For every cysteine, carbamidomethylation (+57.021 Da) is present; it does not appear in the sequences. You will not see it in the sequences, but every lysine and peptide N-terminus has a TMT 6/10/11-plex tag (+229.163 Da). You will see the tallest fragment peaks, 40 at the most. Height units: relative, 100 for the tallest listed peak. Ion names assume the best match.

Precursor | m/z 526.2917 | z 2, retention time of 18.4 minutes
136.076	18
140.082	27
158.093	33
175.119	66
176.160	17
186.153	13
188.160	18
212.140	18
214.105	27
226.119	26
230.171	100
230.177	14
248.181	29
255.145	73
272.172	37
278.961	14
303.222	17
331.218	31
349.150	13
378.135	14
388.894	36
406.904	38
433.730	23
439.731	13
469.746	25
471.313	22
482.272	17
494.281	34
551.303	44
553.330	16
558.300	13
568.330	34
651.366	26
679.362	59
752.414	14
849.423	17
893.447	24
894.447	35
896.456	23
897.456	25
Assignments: 136.076 immonium Y | 158.093 y1-NH3 | 175.119 y1 | 230.171 tag ion | 255.145 y2-NH3 | 272.172 y2 | 303.222 a1 | 331.218 b1 | 349.150 int YGQ | 494.281 b2 | 551.303 b3 | 558.300 y5 | 651.366 a4 | 679.362 b4
Assignment: TYGQTPR, firm, 99%
Modifications: only the fixed ones
Chemical formula: C43[13C]4H75N12[15N]O14
Monoisotopic mass: 1050.5661 Da
Mass error: +2.6 ppm
Measured neutral mass: 1050.569 Da
Residues the ladder does not order: none

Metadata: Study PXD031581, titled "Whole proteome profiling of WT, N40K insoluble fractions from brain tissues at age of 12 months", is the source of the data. The sample material stems from Mus musculus. Protease: trypsin. Peptides were fragmented with HCD and the spectra were recorded on Q Exactive HF.